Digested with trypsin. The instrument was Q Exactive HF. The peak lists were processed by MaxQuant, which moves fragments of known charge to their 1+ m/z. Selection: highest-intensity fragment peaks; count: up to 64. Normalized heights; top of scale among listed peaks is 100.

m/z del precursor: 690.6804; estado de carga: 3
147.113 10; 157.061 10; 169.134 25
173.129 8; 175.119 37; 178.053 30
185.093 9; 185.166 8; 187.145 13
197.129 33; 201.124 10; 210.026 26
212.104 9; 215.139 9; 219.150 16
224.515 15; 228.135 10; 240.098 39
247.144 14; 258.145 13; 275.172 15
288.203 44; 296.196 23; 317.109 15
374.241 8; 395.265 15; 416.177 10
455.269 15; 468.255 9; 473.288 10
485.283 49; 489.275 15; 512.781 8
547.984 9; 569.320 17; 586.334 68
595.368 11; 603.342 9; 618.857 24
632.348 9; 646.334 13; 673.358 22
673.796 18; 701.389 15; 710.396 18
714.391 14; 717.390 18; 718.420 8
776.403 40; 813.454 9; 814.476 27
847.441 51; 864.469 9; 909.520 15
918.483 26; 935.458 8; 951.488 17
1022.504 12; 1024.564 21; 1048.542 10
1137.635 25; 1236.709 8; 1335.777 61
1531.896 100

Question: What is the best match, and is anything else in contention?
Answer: KLISC[Carbamidomethyl]AFDSPSFNTVDLR
Match probability: 99%

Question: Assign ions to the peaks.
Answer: [(175.119, "y1"), (288.203, "y2"), (603.342, "y5"), (717.390, "y6"), (864.469, "y7"), (951.488, "y8"), (1048.542, "y9"), (673.358, "b6"), (935.458, "b8"), (1022.504, "b9"), (847.441, "y7-NH3"), (169.134, "b3-H2O++")]

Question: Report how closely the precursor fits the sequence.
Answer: Calculated m/z 690.6823 implies an error of -2.8 ppm.

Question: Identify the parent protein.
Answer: Decapping nuclease RAI1 (RAI1, P53063, Saccharomyces cerevisiae), residues 110 to 127.